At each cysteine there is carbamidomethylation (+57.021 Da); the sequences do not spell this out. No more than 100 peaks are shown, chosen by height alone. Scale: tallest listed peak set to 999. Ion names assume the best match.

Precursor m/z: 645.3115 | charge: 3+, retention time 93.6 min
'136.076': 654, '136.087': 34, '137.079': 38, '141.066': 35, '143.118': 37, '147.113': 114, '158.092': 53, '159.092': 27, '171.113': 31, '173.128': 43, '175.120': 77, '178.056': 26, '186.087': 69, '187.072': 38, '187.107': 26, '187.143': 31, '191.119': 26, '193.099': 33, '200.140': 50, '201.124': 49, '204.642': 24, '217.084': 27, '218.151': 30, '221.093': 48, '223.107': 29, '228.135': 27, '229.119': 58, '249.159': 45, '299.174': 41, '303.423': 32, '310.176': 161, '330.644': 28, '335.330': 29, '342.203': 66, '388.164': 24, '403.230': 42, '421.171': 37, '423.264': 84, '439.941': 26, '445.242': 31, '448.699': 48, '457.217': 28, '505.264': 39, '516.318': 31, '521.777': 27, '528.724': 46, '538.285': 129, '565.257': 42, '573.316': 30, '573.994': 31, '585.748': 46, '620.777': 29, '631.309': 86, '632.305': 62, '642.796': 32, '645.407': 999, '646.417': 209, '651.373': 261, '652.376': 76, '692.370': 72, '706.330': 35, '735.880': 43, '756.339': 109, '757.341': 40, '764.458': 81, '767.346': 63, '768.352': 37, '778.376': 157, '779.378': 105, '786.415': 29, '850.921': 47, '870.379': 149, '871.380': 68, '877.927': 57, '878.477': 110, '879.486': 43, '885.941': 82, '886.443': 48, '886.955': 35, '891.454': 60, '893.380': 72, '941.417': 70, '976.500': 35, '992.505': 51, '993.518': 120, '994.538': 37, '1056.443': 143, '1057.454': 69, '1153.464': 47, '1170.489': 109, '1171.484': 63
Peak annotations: 147.113 [y1], 310.176 [y2], 423.264 [y3], 538.285 [y4], 651.373 [y5], 764.458 [y6], 993.518 [y8], 885.941 [y15(2+)], 221.093 [b2], 756.339 [b6], 870.379 [b7], 941.417 [b8], 1056.443 [b9], 528.724 [b9(2+)], 1170.489 [b10], 585.748 [b10(2+)], 976.500 [y8-NH3], 1153.464 [b10-NH3], 193.099 [a2], 158.092 [int NA-CO], 186.087 [int NA], 187.072 [int AD], 200.140 [int NL-CO], 201.124 [int LD-CO], 217.084 [int TD], 228.135 [int NL], 229.119 [int LD], 342.203 [int LLD], 505.264 [int LDLY], 136.076 [Y immonium], 137.079 [Y immonium iso1], 652.376 [y5 iso1], 757.341 [b6 iso1], 871.380 [b7 iso1], 886.443 [y15(2+) iso1], 1057.454 [b9 iso1], 1171.484 [b10 iso1]
Top hit: YGYRTDNADNLLDLYK
Match confidence: 0.90
Modifications: none
Calculated monoisotopic mass: 1932.9218 Da
Share of listed intensity explained: 49%
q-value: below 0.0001
Precursor neutral mass: 1932.913 Da
Stretches of unproven order: Y3-D6

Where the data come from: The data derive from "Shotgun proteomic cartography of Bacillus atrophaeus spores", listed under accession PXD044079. Sample source (organism): Bacillus atrophaeus ATCC 9372. The enzyme used for digestion was trypsin. Spectrometer: Q Exactive HF.